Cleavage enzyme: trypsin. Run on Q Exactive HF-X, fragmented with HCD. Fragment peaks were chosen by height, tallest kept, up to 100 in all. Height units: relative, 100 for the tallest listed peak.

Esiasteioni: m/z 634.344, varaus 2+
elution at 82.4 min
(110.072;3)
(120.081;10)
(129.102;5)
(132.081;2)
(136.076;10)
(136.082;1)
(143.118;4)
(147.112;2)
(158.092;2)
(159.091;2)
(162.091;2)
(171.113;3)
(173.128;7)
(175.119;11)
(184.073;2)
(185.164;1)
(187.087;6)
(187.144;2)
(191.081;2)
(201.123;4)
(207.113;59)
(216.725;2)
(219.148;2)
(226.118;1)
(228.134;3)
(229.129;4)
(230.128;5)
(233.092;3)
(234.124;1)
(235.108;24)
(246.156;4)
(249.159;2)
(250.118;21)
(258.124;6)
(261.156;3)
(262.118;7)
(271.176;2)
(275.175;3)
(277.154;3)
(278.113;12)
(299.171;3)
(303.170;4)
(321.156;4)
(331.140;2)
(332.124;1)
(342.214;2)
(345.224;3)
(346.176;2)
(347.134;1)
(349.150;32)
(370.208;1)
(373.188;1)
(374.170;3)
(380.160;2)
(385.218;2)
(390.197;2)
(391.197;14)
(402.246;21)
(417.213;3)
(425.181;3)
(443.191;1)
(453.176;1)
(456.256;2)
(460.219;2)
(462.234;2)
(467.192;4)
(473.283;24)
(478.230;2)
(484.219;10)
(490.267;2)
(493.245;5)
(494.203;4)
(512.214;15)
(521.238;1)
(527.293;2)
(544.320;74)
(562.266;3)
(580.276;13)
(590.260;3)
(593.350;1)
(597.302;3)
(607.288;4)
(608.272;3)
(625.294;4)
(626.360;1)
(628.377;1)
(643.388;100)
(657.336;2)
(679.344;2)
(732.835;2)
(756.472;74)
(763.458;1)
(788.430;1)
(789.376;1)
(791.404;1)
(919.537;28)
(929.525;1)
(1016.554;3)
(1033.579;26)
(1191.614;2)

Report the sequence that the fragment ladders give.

With m/z 634.344 and charge 2+, the precursor has a neutral mass of 1266.673 Da.

y ions, from the C-terminus, starting at water plus a proton (19.018):
y1 175.119: +156.101 = R
y2 246.156: +71.037 = A
y3 345.224: +99.068 = V
y4 402.246: +57.022 = G
y5 473.283: +71.037 = A
y6 544.320: +71.037 = A
y7 643.388: +99.068 = V
y8 756.472: +113.084 = L/I
y9 919.537: +163.065 = Y
y10 1033.579: +114.042 = N
From the last y ion up to MH+: 234.10 = a gap that could be A + Y, or F + S, or H + P

Take a proton (1.007) as the start and read the b series from the N-terminus:
b2 235.108: +234.101 = a gap that could be A + Y, or F + S, or H + P
b3 349.150: +114.042 = N
b4 512.214: +163.064 = Y
b5 625.294: +113.080 = L/I

Putting the steps together: [234.101 Da]NYLVAAGVAR. This is not a full sequence. L stands for leucine or isoleucine, which have the same mass.

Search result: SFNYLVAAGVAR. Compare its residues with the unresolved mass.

The gap of 234.101 is SF, calculated 234.100.
Its calculated mass is 1266.672 Da, and the precursor gives 1266.673.

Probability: 0.99
Peak labels: 120.081 = imm(F) | 136.076 = imm(Y) | 143.118 = VA-CO internal | 158.092 = y1-NH3 | 171.113 = VA internal | 175.119 = y1 | 207.113 = a2 | 228.134 = AGV internal | 229.129 = y2-NH3 | 234.124 = FN-CO internal | 235.108 = b2 | 246.156 = y2 | 249.159 = YL-CO internal | 250.118 = NY-CO internal | 262.118 = FN internal | 277.154 = YL internal | 278.113 = NY internal | 299.171 = VAAG internal | 321.156 = a3 | 331.140 = b3-H2O | 332.124 = b3-NH3 | 345.224 = y3 | 349.150 = b3 | 385.218 = y4-NH3 | 391.197 = NYL internal | 402.246 = y4 | 425.181 = FNY internal | 456.256 = y5-NH3 | 473.283 = y5 | 484.219 = a4 | 490.267 = NYLV internal | 494.203 = b4-H2O | 512.214 = b4 | 527.293 = y6-NH3 | 544.320 = y6 | 597.302 = a5 | 607.288 = b5-H2O | 608.272 = b5-NH3 | 625.294 = b5 | 626.360 = y7-NH3 | 643.388 = y7 | 756.472 = y8 | 919.537 = y9 | 1016.554 = y10-NH3 | 1033.579 = y10